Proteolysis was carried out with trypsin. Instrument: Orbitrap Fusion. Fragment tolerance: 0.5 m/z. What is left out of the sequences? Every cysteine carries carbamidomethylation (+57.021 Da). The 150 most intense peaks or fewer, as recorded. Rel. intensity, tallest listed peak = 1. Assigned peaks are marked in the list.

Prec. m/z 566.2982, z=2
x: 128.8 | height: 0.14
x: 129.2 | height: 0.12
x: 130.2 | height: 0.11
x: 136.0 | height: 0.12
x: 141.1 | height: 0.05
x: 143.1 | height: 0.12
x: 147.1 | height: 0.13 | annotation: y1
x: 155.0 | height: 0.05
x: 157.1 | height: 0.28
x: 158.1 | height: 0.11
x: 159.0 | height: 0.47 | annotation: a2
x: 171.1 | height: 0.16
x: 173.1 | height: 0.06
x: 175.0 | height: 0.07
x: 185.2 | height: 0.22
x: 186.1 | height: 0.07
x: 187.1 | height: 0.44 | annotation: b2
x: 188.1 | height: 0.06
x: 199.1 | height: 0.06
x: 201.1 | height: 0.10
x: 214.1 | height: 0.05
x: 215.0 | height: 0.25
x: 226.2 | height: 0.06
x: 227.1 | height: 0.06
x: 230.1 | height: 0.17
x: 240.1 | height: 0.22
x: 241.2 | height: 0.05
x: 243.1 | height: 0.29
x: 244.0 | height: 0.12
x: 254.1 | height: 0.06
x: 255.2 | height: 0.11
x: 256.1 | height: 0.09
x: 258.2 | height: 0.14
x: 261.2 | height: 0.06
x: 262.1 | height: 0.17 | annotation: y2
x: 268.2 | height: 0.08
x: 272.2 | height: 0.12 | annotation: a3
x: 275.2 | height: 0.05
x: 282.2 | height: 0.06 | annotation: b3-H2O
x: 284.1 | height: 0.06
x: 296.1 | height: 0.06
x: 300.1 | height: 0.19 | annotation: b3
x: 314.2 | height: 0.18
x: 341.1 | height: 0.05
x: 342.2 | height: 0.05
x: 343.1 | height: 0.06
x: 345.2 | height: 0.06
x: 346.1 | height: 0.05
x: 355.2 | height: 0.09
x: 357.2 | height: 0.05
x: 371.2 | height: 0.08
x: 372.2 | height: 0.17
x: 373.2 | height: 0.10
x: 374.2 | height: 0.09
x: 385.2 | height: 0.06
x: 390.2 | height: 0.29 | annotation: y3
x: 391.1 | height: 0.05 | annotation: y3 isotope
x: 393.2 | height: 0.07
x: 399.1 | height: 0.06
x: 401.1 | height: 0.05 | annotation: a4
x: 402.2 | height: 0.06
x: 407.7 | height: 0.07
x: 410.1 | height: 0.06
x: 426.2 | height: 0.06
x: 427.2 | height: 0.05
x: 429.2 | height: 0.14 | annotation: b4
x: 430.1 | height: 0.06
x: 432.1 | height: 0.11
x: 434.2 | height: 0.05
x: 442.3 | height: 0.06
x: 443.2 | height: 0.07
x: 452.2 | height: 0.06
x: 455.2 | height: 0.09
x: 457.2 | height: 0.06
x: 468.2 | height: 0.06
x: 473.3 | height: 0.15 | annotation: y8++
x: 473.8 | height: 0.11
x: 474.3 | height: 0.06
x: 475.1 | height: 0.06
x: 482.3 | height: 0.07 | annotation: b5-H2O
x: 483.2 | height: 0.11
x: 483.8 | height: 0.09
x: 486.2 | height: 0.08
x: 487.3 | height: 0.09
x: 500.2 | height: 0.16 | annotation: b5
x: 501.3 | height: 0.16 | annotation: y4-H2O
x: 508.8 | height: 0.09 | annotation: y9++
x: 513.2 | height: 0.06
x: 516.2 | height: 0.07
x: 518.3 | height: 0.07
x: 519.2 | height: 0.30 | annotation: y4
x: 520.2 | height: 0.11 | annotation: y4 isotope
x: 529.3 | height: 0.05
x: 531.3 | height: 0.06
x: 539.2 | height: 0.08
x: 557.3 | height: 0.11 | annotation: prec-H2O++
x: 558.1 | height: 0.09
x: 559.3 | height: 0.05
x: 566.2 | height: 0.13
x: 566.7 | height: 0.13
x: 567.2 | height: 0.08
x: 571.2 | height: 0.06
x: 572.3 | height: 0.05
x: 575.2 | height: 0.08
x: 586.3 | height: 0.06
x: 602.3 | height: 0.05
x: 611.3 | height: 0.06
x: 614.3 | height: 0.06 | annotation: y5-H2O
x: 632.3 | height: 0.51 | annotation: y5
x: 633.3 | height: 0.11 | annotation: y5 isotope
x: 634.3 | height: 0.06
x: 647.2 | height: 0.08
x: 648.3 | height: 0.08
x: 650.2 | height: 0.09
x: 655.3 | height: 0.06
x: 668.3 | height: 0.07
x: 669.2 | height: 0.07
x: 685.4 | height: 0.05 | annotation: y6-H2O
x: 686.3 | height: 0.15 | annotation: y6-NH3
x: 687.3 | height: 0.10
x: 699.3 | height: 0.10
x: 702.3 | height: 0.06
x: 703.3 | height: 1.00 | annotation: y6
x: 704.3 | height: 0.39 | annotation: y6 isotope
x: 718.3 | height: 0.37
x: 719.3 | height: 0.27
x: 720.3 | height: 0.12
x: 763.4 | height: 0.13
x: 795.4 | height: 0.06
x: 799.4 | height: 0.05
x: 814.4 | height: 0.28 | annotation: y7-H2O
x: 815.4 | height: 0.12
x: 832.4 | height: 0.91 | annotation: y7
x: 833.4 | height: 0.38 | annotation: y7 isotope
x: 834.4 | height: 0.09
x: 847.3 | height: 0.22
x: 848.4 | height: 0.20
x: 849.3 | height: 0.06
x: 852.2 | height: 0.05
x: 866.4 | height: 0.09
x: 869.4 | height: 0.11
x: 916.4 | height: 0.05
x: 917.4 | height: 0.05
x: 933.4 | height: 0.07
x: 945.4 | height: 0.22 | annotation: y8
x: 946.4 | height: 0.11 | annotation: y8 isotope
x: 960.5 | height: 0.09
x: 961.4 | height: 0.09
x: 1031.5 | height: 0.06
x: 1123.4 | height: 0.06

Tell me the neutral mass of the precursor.
Mass (neutral) 1130.582 Da, computed as (m/z − 1.00728) × 2.

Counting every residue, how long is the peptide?
10 residues long.

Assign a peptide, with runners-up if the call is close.
DALEALEKDK, probability 99%